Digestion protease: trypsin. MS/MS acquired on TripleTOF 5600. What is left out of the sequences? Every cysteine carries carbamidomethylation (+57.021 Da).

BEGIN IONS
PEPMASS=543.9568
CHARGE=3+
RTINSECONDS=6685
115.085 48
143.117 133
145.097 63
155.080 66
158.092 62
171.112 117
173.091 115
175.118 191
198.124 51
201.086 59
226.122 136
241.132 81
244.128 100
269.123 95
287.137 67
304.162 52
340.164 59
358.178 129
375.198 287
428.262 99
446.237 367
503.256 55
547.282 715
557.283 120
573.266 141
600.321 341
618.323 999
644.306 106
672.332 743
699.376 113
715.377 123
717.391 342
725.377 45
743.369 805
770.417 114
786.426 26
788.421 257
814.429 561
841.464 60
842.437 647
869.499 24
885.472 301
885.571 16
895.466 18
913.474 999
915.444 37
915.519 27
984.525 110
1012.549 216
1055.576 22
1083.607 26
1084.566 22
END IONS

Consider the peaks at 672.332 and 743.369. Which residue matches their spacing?
That is a gap of 71.037, so it matches alanine (A) (residue mass 71.037).

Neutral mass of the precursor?
Applying (m/z − 1.00728) × 3 yields 1628.849 Da.

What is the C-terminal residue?
Arginine, R.

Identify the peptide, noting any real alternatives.
VATREDAVAVATAAER (0.99)

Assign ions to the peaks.
618.323 -> y6; 913.474 -> b9; 743.369 -> b7; 672.332 -> b6; 547.282 -> y5; 842.437 -> b8; 446.237 -> y4; 717.391 -> y7; 375.198 -> y3; 788.421 -> y8; 1012.549 -> b10; 175.118 -> y1; 143.117 -> a2; 358.178 -> y3-NH3; 715.377 -> a7; 171.112 -> b2; 173.091 -> internal AT; 770.417 -> y8-H2O; 699.376 -> y7-H2O; 244.128 -> internal ATA; 428.262 -> b4; 287.137 -> y2-NH3; 155.080 -> internal AT-H2O; 145.097 -> internal AT-CO; 158.092 -> y1-NH3; 201.086 -> internal AE; 304.162 -> y2; 895.466 -> b9-H2O

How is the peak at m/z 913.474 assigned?
That peak, m/z 913.474, is b9: the first 9 residues (VATREDAVA), charge 1+.

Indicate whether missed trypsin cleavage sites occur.
missed=1; after R4.

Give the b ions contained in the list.
b2, b4, b6, b7, b8, b9 and b10.

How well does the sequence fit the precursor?
Error in ppm: +0.2 (calculated m/z 543.9567).